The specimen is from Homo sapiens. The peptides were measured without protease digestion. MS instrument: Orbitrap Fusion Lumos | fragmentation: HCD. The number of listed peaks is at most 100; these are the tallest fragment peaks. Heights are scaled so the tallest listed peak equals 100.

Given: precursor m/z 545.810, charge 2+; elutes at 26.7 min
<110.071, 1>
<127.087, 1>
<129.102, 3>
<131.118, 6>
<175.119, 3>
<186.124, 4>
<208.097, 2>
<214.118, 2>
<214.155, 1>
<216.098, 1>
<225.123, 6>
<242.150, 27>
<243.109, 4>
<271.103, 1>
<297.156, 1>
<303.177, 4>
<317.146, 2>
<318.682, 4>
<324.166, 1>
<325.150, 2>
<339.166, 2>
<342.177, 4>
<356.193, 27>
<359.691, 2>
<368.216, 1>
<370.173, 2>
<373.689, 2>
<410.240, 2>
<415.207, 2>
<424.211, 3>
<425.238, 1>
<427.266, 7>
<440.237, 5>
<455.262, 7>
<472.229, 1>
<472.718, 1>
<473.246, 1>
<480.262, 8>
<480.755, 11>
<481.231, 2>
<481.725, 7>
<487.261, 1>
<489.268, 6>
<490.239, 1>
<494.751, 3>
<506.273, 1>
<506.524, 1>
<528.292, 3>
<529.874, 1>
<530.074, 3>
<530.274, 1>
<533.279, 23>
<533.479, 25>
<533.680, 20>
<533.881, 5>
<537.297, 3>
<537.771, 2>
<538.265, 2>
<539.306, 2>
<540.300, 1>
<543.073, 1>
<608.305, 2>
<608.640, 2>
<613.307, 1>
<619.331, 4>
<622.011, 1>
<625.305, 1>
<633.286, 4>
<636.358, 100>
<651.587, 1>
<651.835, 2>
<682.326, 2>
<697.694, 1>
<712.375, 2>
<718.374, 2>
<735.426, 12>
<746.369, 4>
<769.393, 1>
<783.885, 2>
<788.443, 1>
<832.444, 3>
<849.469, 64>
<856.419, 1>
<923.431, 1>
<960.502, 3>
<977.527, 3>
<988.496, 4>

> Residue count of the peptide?
9 amino acid residues.

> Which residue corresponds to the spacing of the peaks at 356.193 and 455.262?
Peak-to-peak difference 99.069; matches valine (V), residue mass 99.068.

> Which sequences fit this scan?
IQNVPVHQR
How sure: 99%

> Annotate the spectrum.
{"y1+ +R": 175.12, "y2+ +Q": 303.18, "y3+ +H": 440.24, "y4+ +V": 539.31, "y5+ +P": 636.36, "y5++": 318.68, "y6+ +V": 735.43, "y6++": 368.22, "y7+ +N": 849.47, "y7++": 425.24, "y8+ +Q": 977.53, "y8++": 489.27, "b2+ +IQ": 242.15, "b3+ +N": 356.19, "b4+ +V": 455.26, "b7+ +PVH": 788.44, "y5-NH3+": 619.33, "y7-NH3+": 832.44, "y8-NH3+": 960.50, "y8-NH3++": 480.76, "b2-NH3+": 225.12, "b3-NH3+": 339.17, "a2+": 214.16, "a4+": 427.27, "p-NH3++": 537.30, "NV-CO internal": 186.12, "NV internal": 214.12, "QN internal": 243.11, "QNV internal": 342.18, "NVPV internal": 410.24, "imm H": 110.07}

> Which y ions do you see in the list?
y1, y2, y3, y4, y5, y6, y7 and y8.

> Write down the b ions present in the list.
b2, b3, b4 and b7.

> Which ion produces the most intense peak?
m/z 636.358 represents y5+, namely the last 5 residues (PVHQR), charge 1+.